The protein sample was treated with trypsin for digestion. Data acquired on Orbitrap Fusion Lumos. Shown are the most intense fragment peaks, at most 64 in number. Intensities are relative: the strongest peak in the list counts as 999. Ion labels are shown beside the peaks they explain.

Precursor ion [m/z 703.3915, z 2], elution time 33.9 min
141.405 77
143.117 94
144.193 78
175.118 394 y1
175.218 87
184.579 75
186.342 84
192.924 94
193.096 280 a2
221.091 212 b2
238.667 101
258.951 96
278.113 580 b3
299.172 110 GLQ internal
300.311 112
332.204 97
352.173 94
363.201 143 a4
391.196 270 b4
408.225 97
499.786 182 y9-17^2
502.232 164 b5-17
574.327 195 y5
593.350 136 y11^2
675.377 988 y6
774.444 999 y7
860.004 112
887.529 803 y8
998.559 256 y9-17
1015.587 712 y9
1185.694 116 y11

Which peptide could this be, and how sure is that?
GYGLQLVTGVKDR
How sure: 99%

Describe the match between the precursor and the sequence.
Computed m/z 703.3935, giving -2.9 ppm error.

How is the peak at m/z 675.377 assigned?
m/z 675.377 corresponds to y6, i.e. the last 6 residues (TGVKDR), charge 1+.

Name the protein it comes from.
TonB-dependent receptor, plug (Fjoh_3179, A5FF33), residues 309 to 321.